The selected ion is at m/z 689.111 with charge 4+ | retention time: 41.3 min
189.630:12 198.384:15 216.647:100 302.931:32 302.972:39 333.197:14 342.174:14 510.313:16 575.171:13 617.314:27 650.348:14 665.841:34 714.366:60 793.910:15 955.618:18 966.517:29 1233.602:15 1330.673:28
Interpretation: VLGQSSSKPAAAATGPPPGNTSSTQKWK
Est. probability: 60%
Observed mass: 2752.415 Da
Fragment matches:
y11²⁺	617.314
y12²⁺	665.841
y13²⁺	714.366
y12	1330.673

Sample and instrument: The sample was obtained from Homo sapiens. Affinity purification–mass spectrometry to identify interaction partners of the histone acetyltransferase KAT6A. FLAG-HA-tagged wild-type KAT6A, a winged helix WH1 KQ-AA DNA-binding mutant and a FLAG-HA-GFP control were stably expressed in HEK293 cells and immunoprecipitated, in biological triplicates. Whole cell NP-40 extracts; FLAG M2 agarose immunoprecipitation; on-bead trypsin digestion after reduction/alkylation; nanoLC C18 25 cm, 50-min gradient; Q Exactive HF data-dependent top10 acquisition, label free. The digest was prepared with trypsin. Fragmentation was carried out by HCD, with Q Exactive HF as the instrument.